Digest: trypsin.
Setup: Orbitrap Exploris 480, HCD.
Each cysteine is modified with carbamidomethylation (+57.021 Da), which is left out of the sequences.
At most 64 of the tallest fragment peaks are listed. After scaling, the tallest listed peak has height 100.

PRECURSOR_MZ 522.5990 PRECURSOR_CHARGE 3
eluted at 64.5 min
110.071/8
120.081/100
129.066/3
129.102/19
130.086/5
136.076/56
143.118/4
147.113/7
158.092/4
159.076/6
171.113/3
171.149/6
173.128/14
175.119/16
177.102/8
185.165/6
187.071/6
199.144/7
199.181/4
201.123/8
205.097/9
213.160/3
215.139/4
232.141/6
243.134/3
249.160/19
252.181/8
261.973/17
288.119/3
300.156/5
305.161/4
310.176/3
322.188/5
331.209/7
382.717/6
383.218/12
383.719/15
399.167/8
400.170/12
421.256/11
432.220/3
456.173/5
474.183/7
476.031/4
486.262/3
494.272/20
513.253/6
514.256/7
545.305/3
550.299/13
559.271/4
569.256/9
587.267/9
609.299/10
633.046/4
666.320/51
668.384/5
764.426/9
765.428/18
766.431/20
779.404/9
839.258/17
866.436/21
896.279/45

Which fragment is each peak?
136.076: imm Y, 158.092: y1-NH3, 159.076: b2, 175.119: y1, 232.141: y2, 288.119: b3, 300.156: internal GEL, 331.209: y3, 456.173: b5-H2O, 474.183: b5, 494.272: y4, 559.271: a6, 569.256: b6-H2O, 587.267: b6, 609.299: y5, 666.320: y6, 779.404: y7, 866.436: y8

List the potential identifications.
TGEGELISLGDYVGR
Posterior probability: 0.99

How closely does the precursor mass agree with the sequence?
The theoretical value, m/z 522.5984, yields a relative error of +1.2 ppm.

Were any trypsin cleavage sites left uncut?
None.

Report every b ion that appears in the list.
b2, b3, b5 and b6.

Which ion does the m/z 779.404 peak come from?
The annotation at m/z 779.404 is y7, which stands for the last 7 residues (LGDYVGR), charge 1+.